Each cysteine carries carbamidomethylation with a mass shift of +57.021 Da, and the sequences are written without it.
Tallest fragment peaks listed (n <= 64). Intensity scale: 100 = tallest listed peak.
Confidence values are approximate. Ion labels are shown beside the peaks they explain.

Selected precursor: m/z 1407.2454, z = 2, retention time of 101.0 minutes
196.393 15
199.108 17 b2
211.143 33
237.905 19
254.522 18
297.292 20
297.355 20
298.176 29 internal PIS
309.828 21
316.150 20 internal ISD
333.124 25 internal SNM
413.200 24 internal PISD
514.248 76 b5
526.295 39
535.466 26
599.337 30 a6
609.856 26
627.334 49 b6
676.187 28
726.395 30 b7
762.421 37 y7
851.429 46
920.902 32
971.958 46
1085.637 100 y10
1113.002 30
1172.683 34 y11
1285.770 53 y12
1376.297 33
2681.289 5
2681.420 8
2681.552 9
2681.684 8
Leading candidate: TPISDLVEDSGTAEILSPLLSNMLAVK, probable, 90%
Modified residues: none
Molecular formula: C123H209N29O43S
Calculated mass: 2812.4780 Da
Error: -0.6 ppm
Matched intensity: 52%
Bonds covered: 8 of 26
Residues the ladder does not order: T1-P2, I3-D5, E8-I15, P18-L20, S21-K27

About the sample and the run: Sample species: Arabidopsis thaliana. The study sought candidate interactors of post-Golgi Rab GTPases in Arabidopsis roots. GFP-tagged RAB-A5c, RAB-A2a and RAB-G3f were pulled down with anti-GFP beads from crosslinked microsomes, with untagged wild-type Col-0 plants as control, about three replicates per line. Interactor lists were ranked by comparing the proteomes. Conditions of this sample: strain: Col-0; material: roots; treatment: naphthyl acetic acid; dose: 5 µM; time: 3 days after treatment (17 days growth); medium: 0.3x Murashige and Skoog, 1% sucrose, liquid; extract: anti-GFP co-immunoprecipitation of crosslinked microsomes. Enzymatic digestion was performed using trypsin. MS instrument: Q Exactive.